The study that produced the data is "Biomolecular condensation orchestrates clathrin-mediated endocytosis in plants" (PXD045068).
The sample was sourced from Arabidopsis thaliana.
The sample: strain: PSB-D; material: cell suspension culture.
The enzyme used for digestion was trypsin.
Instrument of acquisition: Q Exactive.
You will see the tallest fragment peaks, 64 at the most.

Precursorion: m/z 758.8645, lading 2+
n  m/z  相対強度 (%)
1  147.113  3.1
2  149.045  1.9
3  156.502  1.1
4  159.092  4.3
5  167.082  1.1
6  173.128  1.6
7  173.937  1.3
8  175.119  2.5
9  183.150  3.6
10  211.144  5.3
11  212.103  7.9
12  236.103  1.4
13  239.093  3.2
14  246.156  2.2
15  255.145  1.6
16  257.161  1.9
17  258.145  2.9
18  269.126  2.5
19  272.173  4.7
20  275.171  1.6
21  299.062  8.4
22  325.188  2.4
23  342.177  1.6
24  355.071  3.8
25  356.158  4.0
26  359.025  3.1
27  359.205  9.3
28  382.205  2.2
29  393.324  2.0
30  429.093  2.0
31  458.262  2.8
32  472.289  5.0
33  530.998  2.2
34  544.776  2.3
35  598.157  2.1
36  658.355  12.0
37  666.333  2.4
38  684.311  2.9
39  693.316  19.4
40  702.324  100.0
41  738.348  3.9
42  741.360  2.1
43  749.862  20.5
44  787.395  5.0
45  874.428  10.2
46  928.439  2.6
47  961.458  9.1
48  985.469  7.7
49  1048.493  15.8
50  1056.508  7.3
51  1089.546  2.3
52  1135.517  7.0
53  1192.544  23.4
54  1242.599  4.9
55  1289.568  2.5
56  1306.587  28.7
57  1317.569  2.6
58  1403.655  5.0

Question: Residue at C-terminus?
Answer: Arginine, R.

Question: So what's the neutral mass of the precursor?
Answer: Neutral mass = 2 × (m/z − 1.00728) = 1515.714 Da.

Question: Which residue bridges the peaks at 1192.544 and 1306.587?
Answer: The gap equals 114.043 and corresponds to asparagine (N), which has a residue mass of 114.043.

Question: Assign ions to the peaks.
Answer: y1 +R (175.119), y2 +P (272.173), y3 +S (359.205), y4 +I (472.289), y6 +GE (658.355), y7 +E (787.395), y8 +S (874.428), y9 +S (961.458), y10 +S (1048.493), y11 +S (1135.517), y12 +G (1192.544), y13 +N (1306.587), y14 +P (1403.655), y14++ (702.324), b2 +IP (211.144), b3 +N (325.188), b4 +G (382.205), y2-NH3 (255.145), y3-NH3 (342.177), y13-NH3 (1289.568), y14-H2O++ (693.316), a2 (183.150), precursor-H2O++ (749.862), PN internal (212.103), PNG internal (269.126), PNGS internal (356.158)

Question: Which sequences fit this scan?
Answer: IPNGSSSSEGEISPR
Confidence: 99%

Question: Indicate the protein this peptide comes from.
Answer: SIT4 phosphatase-associated family protein (At3g45190, F4J5I0), residues 697 to 711; the same sequence is also encoded elsewhere (other genes: 2).

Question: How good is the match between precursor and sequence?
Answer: m/z calculated: 758.8655. Resulting error: -1.4 ppm.